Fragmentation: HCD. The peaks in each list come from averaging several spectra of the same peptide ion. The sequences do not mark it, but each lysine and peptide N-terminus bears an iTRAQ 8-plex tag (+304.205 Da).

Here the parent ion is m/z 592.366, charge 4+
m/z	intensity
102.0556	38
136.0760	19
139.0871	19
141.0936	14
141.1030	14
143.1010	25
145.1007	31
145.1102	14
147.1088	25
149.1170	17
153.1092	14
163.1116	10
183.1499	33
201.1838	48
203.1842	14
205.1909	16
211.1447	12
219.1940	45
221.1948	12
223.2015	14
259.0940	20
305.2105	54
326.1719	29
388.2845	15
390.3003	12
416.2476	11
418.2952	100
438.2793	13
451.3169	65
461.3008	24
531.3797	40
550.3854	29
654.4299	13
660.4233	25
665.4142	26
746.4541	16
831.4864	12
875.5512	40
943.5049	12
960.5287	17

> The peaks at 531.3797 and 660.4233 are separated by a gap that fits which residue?
Here the gap is 129.0436, a match for glutamate (E) with its residue mass of 129.0426.

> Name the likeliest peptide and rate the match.
1. ILENGEVKPLDVK	99%

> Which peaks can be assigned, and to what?
102.0556 [E immonium], 183.1499 [internal PL-CO], 211.1447 [internal PL], 305.2105 [tag ion], 326.1719 [internal PLD], 390.3003 [a1+], 418.2952 [b1+], 438.2793 [y5++], 451.3169 [y1+], 531.3797 [b2+], 550.3854 [y2+], 654.4299 [y6++], 660.4233 [b3+], 665.4142 [y3+], 746.4541 [b8++], 831.4864 [b5+], 875.5512 [y5+], 943.5049 [b6-NH3+], 960.5287 [b6+]

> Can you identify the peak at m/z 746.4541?
m/z: 746.4541 | Ion: b8++ | Description: the first 8 residues (ILENGEVK), charge 2+

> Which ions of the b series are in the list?
b1, b2, b3, b5, b6 and b8.